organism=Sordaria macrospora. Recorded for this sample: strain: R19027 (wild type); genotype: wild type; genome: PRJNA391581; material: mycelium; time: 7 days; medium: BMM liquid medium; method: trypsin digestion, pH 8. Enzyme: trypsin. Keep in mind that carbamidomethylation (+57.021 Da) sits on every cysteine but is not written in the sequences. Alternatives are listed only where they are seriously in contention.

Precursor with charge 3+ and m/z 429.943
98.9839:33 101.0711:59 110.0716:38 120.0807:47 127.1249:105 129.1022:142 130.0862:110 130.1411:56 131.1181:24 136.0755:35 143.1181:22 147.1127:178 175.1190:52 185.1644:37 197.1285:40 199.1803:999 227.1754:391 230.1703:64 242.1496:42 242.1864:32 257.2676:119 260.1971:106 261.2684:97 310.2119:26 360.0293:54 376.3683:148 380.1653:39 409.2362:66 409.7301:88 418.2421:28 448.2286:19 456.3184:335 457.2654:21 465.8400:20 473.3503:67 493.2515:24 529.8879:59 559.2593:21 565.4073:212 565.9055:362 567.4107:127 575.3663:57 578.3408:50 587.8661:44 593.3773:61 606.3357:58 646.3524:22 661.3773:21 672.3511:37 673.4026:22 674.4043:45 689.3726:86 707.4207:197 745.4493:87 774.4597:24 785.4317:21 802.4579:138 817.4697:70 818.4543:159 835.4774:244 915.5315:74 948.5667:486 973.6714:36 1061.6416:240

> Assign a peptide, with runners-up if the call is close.
ILLLQNHPVLK
Match probability: 99%

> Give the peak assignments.
101.0711 immonium Q, 110.0716 immonium H, 129.1022 y1-H2O, 130.0862 y1-NH3, 147.1127 y1, 197.1285 internal PV, 199.1803 a2, 227.1754 b2, 242.1496 internal LQ, 242.1864 y2-H2O, 260.1971 y2, 310.2119 internal PVL, 380.1653 internal QNH, 409.7301 y7-NH3^2+, 418.2421 y7^2+, 448.2286 internal NHPV, 456.3184 y4, 493.2515 internal LQNH, 587.8661 y10^2+, 593.3773 y5, 707.4207 y6, 818.4543 y7-NH3, 835.4774 y7, 948.5667 y8, 1061.6416 y9